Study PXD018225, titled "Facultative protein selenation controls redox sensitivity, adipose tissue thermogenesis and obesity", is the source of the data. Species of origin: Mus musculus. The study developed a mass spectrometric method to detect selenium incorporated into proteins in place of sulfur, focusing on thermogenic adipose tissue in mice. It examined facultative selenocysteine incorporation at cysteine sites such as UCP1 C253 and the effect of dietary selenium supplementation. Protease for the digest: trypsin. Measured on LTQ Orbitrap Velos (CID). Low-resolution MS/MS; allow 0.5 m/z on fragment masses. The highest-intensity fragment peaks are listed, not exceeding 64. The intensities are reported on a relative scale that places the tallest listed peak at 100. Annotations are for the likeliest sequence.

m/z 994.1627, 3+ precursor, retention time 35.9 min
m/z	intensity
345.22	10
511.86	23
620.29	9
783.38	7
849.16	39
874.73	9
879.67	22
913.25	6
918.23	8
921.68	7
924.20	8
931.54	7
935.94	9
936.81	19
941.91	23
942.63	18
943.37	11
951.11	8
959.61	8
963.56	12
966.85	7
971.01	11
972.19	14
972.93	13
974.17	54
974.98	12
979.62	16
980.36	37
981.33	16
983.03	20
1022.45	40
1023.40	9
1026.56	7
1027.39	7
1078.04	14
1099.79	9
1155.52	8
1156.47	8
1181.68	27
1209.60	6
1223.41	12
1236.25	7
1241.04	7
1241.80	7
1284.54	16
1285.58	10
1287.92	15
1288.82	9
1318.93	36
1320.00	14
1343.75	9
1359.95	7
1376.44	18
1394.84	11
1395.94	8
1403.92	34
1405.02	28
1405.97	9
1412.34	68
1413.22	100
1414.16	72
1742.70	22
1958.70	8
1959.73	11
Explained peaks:
y6	1022.45
y6²⁺	511.86
y10²⁺	849.16
y14²⁺	1099.79
y17²⁺ +FQY	1318.93
y17³⁺	879.67
b1 +[+229.1629]-D	345.22
b3 +FQ	620.29
b4 +Y	783.38
b6 +NE	1026.56
b7 +E	1155.52
b8 +E	1284.54
b12	1958.70
b12²⁺	980.36
b14²⁺ +K[+229.1629]E	1223.41
b15²⁺ +E	1287.92
b17²⁺ +MT	1403.92
y16-H2O²⁺	1236.25
b12-H2O²⁺	971.01
b17-H2O²⁺	1394.84
y6 M+1	1023.40
b8 M+1	1285.58
b12 M+1	1959.73
Proposed sequence: [+229.1629]-DFQYNEEEMK[+229.1629]ADK[+229.1629]EEMTR (0.99)
Elemental formula: C119[13C]12H205N28[15N]3O43S2
Calculated mass: 2979.4563 Da
Precursor error: +3.4 ppm
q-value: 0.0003
Source protein: V-type proton ATPase subunit C 1 (Atp6v1c1, Q9Z1G3)